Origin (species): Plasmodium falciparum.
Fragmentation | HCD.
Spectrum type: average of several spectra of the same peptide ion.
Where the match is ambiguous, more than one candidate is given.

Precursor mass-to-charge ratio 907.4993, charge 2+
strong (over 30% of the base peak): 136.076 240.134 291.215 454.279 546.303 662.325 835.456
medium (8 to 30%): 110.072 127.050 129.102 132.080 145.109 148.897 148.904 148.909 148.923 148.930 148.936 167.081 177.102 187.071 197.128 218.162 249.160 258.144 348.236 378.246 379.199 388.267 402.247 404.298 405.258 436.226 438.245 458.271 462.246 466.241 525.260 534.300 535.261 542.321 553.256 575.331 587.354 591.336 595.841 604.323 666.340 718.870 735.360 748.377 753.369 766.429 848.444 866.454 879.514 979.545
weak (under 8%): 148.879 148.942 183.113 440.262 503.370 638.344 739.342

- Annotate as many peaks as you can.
  * 110.072 = Imm-H
* 136.076 = Imm-Y
* 145.109 = tag ion
* 218.162 = a1
* 291.215 = y1
* 454.279 = y2
* 525.260 = a3
* 553.256 = b3
* 591.336 = y3
* 638.344 = a4
* 666.340 = b4
* 735.360 = b5-18
* 753.369 = b5
* 835.456 = y5
* 848.444 = b6-18
* 866.454 = b6
* 979.545 = b7

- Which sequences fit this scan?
  [iTRAQ4plex]-TFC[Carbamidomethyl]LSILPFHYK[iTRAQ4plex]
Estimated probability: 0.99

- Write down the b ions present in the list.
  b3, b4, b5, b6 and b7.

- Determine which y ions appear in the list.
  y1, y2, y3 and y5.